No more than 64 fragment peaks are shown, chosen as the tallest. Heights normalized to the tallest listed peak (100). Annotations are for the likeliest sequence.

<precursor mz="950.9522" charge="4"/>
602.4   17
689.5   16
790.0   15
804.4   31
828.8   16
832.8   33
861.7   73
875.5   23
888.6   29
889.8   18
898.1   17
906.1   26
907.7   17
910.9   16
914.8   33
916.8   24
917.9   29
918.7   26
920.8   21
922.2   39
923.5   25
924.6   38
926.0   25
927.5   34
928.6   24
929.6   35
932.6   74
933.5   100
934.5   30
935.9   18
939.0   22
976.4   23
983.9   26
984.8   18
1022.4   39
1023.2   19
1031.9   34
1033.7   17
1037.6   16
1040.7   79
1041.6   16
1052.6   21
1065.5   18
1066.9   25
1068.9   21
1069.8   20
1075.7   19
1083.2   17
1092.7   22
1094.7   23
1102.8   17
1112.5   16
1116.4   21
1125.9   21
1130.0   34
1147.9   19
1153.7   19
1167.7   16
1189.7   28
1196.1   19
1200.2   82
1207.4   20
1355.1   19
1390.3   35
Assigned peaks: y6 (602.4), y7 (689.5), y8 (804.4), y9 (875.5), y10 (1022.4), y17^2 (861.7), y18^2 (917.9), y21^2 (1075.7), y23^2 (1189.7), b10 (1092.7), b11 (1207.4), b18^2 (983.9), b19^2 (1040.7), b21^2 (1112.5), b26^2 (1390.3), y20^2 or b19-18^2 (1031.9), y10 M+1 (1023.2)
Best candidate: DVFGNVEAFLDSEEVSDLIGSELELAFADSPSDVGK (0.90)
Modified residues: none
Precursor error: -1.1 ppm
Cleavages seen: 12 of 35
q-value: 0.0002
From protein: Vitamin B12-dependent ribonucleotide reductase (JK351_13515, A0A8T5CFG5)
Species: Haloferax volcanii

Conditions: The sample was taken from Haloferax volcanii. The study characterises the small RNA s479 of the halophilic archaeon Haloferax volcanii by comparing a s479 deletion strain with the wild type. Triplicate cultures of each strain were split into cytosolic and membrane fractions, and each fraction was analysed by label-free GeLC-MS/MS to find proteins under s479 control. Experimental condition: strain: H66; genotype: wild type; material: cells; extract: cytosolic fraction; medium: Hv-Ca medium with uracil; time: exponential phase (OD650 0.6-0.74). Digestion of the proteins employed trypsin. Recorded with CID fragmentation (instrument: LTQ Orbitrap Velos). MS2 resolution: low (0.5 m/z tolerance).